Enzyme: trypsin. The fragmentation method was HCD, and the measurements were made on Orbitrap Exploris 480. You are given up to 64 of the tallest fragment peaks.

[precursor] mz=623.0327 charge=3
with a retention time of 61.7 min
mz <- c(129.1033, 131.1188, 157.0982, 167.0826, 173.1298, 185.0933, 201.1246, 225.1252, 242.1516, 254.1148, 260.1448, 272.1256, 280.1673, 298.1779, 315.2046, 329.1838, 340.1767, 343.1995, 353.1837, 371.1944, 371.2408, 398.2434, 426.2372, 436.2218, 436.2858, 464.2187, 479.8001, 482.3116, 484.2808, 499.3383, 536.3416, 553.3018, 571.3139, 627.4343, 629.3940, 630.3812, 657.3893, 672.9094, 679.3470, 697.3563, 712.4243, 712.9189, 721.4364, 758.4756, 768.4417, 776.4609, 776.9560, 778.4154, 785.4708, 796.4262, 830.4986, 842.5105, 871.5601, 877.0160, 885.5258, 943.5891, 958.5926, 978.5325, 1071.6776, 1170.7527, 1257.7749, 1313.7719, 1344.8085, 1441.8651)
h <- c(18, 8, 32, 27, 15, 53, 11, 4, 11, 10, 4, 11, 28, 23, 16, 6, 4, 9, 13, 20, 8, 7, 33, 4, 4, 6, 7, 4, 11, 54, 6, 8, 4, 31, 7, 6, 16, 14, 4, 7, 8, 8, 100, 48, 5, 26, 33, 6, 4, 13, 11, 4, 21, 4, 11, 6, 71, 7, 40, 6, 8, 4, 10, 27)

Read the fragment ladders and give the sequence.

The 3+ precursor ion, m/z 623.0327, has neutral mass 1866.076 Da.

Start at 19.018 (water plus a proton) and follow the y series from the C-terminus:
y(n) 499.3383: +480.3205 = an unassigned stretch
y(n) 627.4343: +128.0960 = K
y(n) 758.4756: +131.0413 = M
y(n) 871.5601: +113.0845 = L/I
y(n) 958.5926: +87.0325 = S
y(n) 1071.6776: +113.0850 = L/I
y(n) 1170.7527: +99.0751 = V
y(n) 1257.7749: +87.0222 = S
y(n) 1344.8085: +87.0336 = S
y(n) 1441.8651: +97.0566 = P
From the end of the y ladder to the whole peptide (MH+): 425.22 = an unassigned stretch

b fragments, read from the N-terminus, starting with one proton (1.007):
b2 185.0933: +184.0860 = a gap that could be P + S
b3 298.1779: +113.0846 = L/I
b4 426.2372: +128.0593 = Q
b(n) 697.3563: +271.1191 = a gap that could be D + R
b(n) 796.4262: +99.0699 = V

Putting the steps together: <184.0860>LQPSSVLSLMK<480.3205>. This is not a full sequence. L is written for L/I.

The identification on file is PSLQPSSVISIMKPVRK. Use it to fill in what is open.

184.0860 = PS (calculated 184.085)
480.3205 = PVRK (calculated 480.317)
Its calculated mass is 1866.076 Da, and the precursor gives 1866.076.

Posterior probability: 0.99
Identified fragments:
- y1-H2O, 129.1033
- a2, 157.0982
- b2-H2O, 167.0826
- internal-SL-CO, 173.1298
- b2, 185.0933
- internal-SL, 201.1246
- internal-LQ, 242.1516
- internal-PSS-H2O, 254.1148
- internal-MK, 260.1448
- internal-PSS, 272.1256
- b3-H2O, 280.1673
- b3, 298.1779
- internal-SLQ, 329.1838
- internal-PSSV, 371.1944
- a4, 398.2434
- b4, 426.2372
- y7²⁺, 436.2858
- y8²⁺, 479.8001
- y4-NH3, 482.3116
- internal-PSSVI, 484.2808
- y4, 499.3383
- y9²⁺, 536.3416
- internal-PSSVIS, 571.3139
- y5, 627.4343
- y11²⁺, 629.3940
- y12²⁺, 672.9094
- b7-H2O, 679.3470
- b7, 697.3563
- y13-H2O²⁺, 712.4243
- y13-NH3²⁺, 712.9189
- y13²⁺, 721.4364
- y6, 758.4756
- y14-H2O²⁺, 776.4609
- y14-NH3²⁺, 776.9560
- b8-H2O, 778.4154
- y14²⁺, 785.4708
- b8, 796.4262
- y7, 871.5601
- y16-NH3²⁺, 877.0160
- y16²⁺, 885.5258
- y8, 958.5926
- b10-H2O, 978.5325
- y9, 1071.6776
- y10, 1170.7527
- y11, 1257.7749
- y12, 1344.8085
- y13, 1441.8651